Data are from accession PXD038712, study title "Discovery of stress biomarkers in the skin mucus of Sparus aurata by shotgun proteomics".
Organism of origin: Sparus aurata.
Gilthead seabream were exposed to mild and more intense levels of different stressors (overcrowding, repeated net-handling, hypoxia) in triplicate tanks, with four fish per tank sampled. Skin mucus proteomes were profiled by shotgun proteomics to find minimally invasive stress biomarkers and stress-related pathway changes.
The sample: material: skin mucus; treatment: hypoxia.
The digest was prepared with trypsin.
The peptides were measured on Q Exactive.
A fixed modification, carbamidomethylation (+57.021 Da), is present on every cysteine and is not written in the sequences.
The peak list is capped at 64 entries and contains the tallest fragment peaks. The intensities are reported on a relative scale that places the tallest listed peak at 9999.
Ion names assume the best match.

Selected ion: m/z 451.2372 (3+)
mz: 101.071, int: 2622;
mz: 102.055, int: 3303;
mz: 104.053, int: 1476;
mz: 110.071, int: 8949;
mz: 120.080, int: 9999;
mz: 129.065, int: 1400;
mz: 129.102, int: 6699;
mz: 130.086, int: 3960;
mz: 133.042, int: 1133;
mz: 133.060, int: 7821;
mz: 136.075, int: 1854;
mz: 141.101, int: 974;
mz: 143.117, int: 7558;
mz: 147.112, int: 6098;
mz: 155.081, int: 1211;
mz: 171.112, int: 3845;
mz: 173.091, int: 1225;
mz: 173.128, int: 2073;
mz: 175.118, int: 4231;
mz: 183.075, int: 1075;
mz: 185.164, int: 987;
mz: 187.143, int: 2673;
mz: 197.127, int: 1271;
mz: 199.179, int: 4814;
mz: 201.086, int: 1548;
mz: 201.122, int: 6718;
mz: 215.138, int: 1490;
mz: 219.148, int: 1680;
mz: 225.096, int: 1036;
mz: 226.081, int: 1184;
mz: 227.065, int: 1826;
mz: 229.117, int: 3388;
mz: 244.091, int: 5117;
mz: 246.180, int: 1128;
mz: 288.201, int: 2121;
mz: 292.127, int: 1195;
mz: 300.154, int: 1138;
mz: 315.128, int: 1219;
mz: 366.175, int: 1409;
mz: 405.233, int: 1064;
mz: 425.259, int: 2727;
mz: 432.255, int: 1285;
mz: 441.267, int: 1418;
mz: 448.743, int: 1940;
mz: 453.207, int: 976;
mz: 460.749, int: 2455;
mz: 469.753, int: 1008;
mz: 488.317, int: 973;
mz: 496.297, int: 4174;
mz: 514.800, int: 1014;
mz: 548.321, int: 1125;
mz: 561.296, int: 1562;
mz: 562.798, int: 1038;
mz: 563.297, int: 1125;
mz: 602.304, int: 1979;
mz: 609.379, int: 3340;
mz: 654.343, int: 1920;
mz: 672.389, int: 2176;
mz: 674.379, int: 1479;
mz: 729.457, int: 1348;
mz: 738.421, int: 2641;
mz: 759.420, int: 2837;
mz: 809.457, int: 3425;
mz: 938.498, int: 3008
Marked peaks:
| m/z | ion |
|---|---|
| 175.118 | y_1 +R |
| 288.201 | y_2 +L |
| 425.259 | y_3 +H |
| 496.297 | y_4 +A |
| 609.379 | y_5 +L |
| 738.421 | y_6 +E |
| 809.457 | y_7 +A |
| 405.233 | y_7^2 |
| 938.498 | y_8 +E |
| 469.753 | y_8^2 |
| 244.091 | b_2 +DQ |
| 315.128 | b_3 +A |
| 460.749 | y_8-H2O^2 |
| 226.081 | b_2-H2O |
| 227.065 | b_2-NH3 |
| 300.154 | internal AVE |
| 101.071 | Q immonium |
| 102.055 | E immonium |
| 110.071 | H immonium |
Peptide candidates:
  DQAVEAELAHLR: high, 99%
PTMs: none | Chemical formula: C57H94N18O20 | Theoretical neutral mass: 1350.6892 Da | Precursor mass error: +0.4 ppm | Explained intensity: 33% | Cleavages seen: 10 of 11 | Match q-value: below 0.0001 | Order not fixed by the main ion series: D1-Q2